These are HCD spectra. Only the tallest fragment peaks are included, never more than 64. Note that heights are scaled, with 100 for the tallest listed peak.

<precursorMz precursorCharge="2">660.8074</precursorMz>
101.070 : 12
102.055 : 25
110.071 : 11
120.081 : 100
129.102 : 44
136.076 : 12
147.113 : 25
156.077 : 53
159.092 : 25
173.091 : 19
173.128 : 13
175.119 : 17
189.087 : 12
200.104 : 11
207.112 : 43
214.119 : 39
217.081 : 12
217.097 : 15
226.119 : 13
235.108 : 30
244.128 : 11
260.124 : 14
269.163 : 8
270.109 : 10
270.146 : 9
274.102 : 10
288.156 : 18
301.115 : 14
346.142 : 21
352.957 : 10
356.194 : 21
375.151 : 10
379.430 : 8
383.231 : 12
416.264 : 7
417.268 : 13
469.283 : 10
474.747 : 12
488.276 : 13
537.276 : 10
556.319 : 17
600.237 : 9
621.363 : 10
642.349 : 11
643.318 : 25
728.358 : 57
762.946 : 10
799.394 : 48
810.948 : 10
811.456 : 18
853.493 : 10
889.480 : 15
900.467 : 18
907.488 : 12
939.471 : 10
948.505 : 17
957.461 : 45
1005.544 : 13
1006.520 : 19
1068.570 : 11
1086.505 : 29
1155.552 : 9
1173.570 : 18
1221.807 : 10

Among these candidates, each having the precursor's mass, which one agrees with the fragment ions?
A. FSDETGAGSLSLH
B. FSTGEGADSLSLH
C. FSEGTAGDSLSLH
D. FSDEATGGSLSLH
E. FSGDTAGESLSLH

Result: C, FSEGTAGDSLSLH. Matched ions (b and y): 7 for A, 8 for B, 10 for C, 7 for D and 7 for E.

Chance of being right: 99%
Annotation: 120.081 (immonium F), 728.358 (y7), 156.077 (y1), 799.394 (y8), 957.461 (y10), 207.112 (a2), 235.108 (b2), 1086.505 (y11), 102.055 (immonium E), 346.142 (b3-H2O), 356.194 (y3), 173.091 (int(TA)), 288.156 (int(SLS)), 556.319 (y5), 217.097 (b2-H2O), 217.081 (int(SE)), 189.087 (int(SE-CO)), 110.071 (immonium H), 274.102 (int(SEG)), 375.151 (int(SEGT)), 469.283 (y4), 270.146 (int(SLS-H2O)), 269.163 (y2)